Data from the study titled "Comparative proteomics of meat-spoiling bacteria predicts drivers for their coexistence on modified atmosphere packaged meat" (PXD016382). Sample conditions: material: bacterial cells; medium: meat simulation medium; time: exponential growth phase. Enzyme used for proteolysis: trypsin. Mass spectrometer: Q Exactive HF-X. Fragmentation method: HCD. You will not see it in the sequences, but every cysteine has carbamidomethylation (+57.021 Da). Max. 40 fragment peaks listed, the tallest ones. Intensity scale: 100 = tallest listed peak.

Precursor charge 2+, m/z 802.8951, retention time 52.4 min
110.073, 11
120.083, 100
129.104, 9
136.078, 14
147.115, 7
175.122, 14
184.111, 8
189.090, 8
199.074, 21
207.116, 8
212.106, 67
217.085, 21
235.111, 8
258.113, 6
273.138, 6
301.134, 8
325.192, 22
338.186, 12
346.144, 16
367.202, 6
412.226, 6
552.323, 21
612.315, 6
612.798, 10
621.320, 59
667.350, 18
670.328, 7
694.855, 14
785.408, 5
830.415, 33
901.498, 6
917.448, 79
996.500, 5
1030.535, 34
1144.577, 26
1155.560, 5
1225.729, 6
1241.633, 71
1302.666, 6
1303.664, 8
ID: ESFPNLSYDTIYR
Confidence in the match: 99%
Calculated monoisotopic mass: 1603.7518 Da; Error: +14.8 ppm; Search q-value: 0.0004; Measured neutral mass: 1603.776 Da
Assigned peaks: Imm-F 120.083; Imm-Y 136.078; y1 175.122; PN-CO internal 184.111; a2 189.090; b2-H2O 199.074; SF-CO internal 207.116; PN internal 212.106; b2 217.085; SF internal 235.111; PNL internal 325.192; y2 338.186; b3-H2O 346.144; PNLS internal 412.226; y4 552.323; y10-H2O(2+) 612.315; y10(2+) 621.320; y5 667.350; b6-H2O 670.328; y11(2+) 694.855; y6 830.415; y7 917.448; y8 1030.535; y9 1144.577; y10 1241.633